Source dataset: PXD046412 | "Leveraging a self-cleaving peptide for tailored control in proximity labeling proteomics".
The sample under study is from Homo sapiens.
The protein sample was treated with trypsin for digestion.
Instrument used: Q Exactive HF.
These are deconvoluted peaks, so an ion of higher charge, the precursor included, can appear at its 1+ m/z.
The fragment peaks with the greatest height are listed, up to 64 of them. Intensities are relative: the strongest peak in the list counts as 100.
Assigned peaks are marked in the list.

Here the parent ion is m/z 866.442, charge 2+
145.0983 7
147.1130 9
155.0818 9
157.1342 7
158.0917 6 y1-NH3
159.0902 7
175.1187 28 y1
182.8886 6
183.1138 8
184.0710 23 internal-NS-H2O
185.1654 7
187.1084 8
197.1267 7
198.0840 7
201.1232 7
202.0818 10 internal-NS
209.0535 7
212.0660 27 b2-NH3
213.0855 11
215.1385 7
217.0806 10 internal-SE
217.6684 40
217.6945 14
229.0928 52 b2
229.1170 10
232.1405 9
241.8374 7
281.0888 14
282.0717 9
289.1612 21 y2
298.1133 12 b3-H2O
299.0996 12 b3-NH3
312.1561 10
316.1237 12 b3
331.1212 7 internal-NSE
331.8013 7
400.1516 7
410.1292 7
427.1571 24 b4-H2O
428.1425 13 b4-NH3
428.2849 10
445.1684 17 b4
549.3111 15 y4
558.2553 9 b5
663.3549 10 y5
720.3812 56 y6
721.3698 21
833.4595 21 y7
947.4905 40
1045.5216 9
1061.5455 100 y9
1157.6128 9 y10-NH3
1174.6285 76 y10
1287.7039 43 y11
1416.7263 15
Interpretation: NNSELLNNLGNFINR
Certainty: almost certain, 99%
Chemical formula: C73H118N24O25 | Calculated mass: 1730.8700 Da | Intensity explained: 64% | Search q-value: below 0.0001 | Protein's organism: Homo sapiens